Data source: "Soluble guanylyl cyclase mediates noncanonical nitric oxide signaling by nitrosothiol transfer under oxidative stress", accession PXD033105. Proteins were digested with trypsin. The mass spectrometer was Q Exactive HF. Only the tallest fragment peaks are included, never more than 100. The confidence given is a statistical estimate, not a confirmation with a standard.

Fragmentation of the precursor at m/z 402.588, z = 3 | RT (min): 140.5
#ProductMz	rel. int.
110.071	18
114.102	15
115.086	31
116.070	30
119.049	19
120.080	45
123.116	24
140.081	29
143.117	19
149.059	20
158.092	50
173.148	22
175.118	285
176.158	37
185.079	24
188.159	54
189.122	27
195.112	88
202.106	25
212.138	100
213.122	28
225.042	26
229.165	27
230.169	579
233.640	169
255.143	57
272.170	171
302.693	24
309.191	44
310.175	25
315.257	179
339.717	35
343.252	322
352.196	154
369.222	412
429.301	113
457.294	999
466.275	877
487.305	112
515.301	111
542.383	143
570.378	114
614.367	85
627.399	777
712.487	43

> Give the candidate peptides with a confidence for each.
[TMT6plex]-INIGLPPPR (very strong)

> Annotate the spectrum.
158.092 y1-NH3 | 175.118 y1 | 195.112 int(PP) | 230.169 cleaved tag | 233.640 y4 2+ | 255.143 y2-NH3 | 272.170 y2 | 315.257 a1 | 343.252 b1 | 352.196 y3-NH3 | 369.222 y3 | 429.301 a2 | 457.294 b2 | 466.275 y4 | 542.383 a3 | 570.378 b3 | 627.399 b4

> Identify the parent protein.
Large ribosomal subunit protein mL38 (Mrpl38, Q5PQN9, Rattus norvegicus), residues 88 to 96.

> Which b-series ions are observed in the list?
b1, b2, b3 and b4.

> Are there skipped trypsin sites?
Missed cleavages: none.